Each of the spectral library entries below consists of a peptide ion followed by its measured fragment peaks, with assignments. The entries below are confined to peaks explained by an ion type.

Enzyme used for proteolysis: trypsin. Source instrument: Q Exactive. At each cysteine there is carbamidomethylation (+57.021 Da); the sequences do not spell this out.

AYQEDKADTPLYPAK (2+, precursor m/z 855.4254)
101.071 <225> (imm(Q))
129.103 <283> (y1-H2O)
130.087 <163> (y1-NH3)
136.076 <577> (imm(Y))
141.103 <149> (internal PA-CO)
147.113 <363> (y1)
169.098 <137> (internal PA)
183.149 <19> (internal PL-CO)
200.139 <41> (y2-H2O)
207.113 <312> (a2)
211.144 <38> (internal PL)
218.150 <296> (y2)
235.107 <100> (b2)
258.109 <35> (internal QE)
261.123 <38> (internal YP)
292.130 <31> (internal YQ)
297.192 <41> (y3-H2O)
315.204 <999> (y3)
332.160 <19> (internal YPA)
355.123 <35> (internal QED-H2O)
363.167 <102> (b3)
373.136 <34> (internal QED)
374.206 <32> (internal PLY)
427.219 <21> (internal DTPL)
478.265 <117> (y4)
607.235 <36> (b5)
688.393 <44> (y6)
735.338 <27> (b6)
788.353 <37> (b7-H2O)
789.435 <47> (y7)
806.366 <41> (b7)
904.484 <34> (y8)
975.514 <50> (y9)
1022.430 <54> (b9)
1103.607 <31> (y10)
1347.687 <36> (y12)
Confidence: 0.99

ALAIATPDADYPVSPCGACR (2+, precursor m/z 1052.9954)
157.134 <300> (a2)
173.093 <90> (internal AT)
175.119 <49> (y1)
185.129 <603> (b2)
213.087 <96> (internal PD)
256.166 <633> (b3)
268.167 <37> (internal IAT-H2O)
284.125 <39> (internal PDA)
286.175 <34> (internal IAT)
341.253 <126> (a4)
357.214 <121> (internal AIAT)
369.249 <73> (b4)
399.151 <150> (internal PDAD)
463.211 <31> (y4)
703.266 <47> (y6-NH3)
720.287 <271> (y6)
807.319 <161> (y7)
1003.443 <740> (y9)
1149.483 <38> (y10-NH3)
1166.510 <841> (y10)
1352.576 <227> (y12)
1564.650 <999> (y14)
1665.692 <57> (y15)
Confidence: 0.99

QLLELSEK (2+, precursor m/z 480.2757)
101.070 <193> (a1)
102.055 <537> (imm(E))
129.102 <999> (y1-H2O)
130.087 <791> (y1-NH3)
147.113 <972> (y1)
189.087 <82> (internal SE-CO)
199.072 <91> (internal SE-H2O)
214.155 <544> (a2)
215.139 <505> (internal LE-CO)
217.082 <192> (internal SE)
224.140 <687> (b2-H2O)
225.123 <156> (b2-NH3)
242.150 <170> (b2)
243.134 <699> (internal LE)
258.144 <452> (y2-H2O)
276.155 <439> (y2)
337.223 <241> (b3-H2O)
356.219 <85> (internal LLE)
363.187 <793> (y3)
458.263 <61> (y4-H2O)
466.263 <391> (b4-H2O)
476.271 <758> (y4)
579.349 <120> (b5-H2O)
605.314 <456> (y5)
718.401 <620> (y6)
Confidence: 0.99

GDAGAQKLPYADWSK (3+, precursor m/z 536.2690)
101.070 <427> (imm(Q))
129.103 <999> (y1-H2O)
130.087 <205> (y1-NH3)
136.076 <443> (imm(Y))
145.061 <154> (a2)
147.113 <239> (y1)
159.092 <340> (imm(W))
173.056 <262> (b2)
200.103 <167> (internal AGA)
216.135 <44> (y2-H2O)
234.147 <264> (y2)
244.093 <126> (b3)
257.124 <355> (internal GAQ)
283.104 <52> (b4-H2O)
328.162 <69> (internal AGAQ)
332.161 <115> (internal PYA)
350.134 <96> (internal YAD)
354.141 <52> (b5-H2O)
372.152 <123> (b5)
420.226 <336> (y3)
447.190 <298> (internal PYAD)
606.286 <368> (y5)
769.350 <194> (y6)
866.408 <658> (y7)
979.493 <76> (y8)
Confidence: 0.99

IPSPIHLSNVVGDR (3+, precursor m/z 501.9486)
110.072 <498> (imm(H))
112.087 <22> (imm(R-NH3))
129.103 <51> (internal VG-CO)
157.098 <262> (internal VG)
158.092 <22> (y1-NH3)
167.082 <76> (internal PS-H2O)
175.119 <342> (y1)
183.150 <175> (a2)
185.093 <173> (internal PS)
202.083 <38> (internal SN)
211.145 <74> (b2)
223.156 <102> (internal IH-CO)
251.151 <205> (internal IH)
264.135 <68> (internal PSP-H2O)
280.169 <37> (b3-H2O)
282.146 <26> (internal PSP)
298.177 <24> (b3)
301.151 <46> (internal SNV)
330.141 <44> (y3-NH3)
347.169 <118> (y3)
348.204 <89> (internal PIH)
395.230 <49> (b4)
429.211 <37> (y4-NH3)
435.236 <45> (internal SPIH)
446.236 <200> (y4)
461.287 <32> (internal PIHL)
532.288 <165> (internal PSPIH)
545.306 <70> (y5)
548.321 <39> (internal PIHLS)
659.348 <136> (y6)
746.380 <651> (y7)
859.465 <525> (y8)
978.514 <67> (y9-H2O)
979.497 <29> (y9-NH3)
996.525 <999> (y9)
1109.613 <91> (y10)
1206.657 <215> (y11)
1275.679 <29> (y12-H2O)
1293.700 <115> (y12)
Confidence: 0.99